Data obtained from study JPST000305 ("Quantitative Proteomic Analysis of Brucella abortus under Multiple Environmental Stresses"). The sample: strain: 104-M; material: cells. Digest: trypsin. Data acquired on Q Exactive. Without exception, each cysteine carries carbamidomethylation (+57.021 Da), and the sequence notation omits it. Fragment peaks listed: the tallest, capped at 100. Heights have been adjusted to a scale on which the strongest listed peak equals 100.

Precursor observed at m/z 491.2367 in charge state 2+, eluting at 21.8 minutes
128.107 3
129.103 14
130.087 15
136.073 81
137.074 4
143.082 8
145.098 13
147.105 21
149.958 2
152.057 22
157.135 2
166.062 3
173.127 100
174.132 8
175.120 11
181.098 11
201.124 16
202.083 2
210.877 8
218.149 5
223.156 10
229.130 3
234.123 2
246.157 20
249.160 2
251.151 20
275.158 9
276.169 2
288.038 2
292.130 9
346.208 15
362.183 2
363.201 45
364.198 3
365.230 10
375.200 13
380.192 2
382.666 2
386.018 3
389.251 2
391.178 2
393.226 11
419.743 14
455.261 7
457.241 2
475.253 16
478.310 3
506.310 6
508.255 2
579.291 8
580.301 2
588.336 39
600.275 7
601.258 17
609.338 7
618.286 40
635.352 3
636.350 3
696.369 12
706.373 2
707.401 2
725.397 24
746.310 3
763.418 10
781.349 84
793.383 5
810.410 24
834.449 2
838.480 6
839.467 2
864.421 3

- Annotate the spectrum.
  - 175.120: y1+ +R
- 246.157: y2+ +A
- 375.200: y3+ +E
- 618.286: y5+ +QD
- 781.349: y6+ +Y
- 391.178: y6++
- 201.124: b2+ +SL
- 229.130: y2-NH3+
- 600.275: y5-H2O+
- 601.258: y5-NH3+
- 382.666: y6-NH3++
- 173.127: a2+
- 174.132: a2+ isotope

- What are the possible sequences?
  1. SLYQDEAR (high, 98%)
Another precursor seems to contribute: AALHLEAGAK (2+), giving b2+ 143.082, y2+ 218.149, y4+ 346.208, b4+ 393.226, y5+ 475.253, b5+ 506.310, y6+ 588.336, b6+ 635.352, y7+ 725.397, b8+ 763.418, b9+ 834.449, y8+ 838.480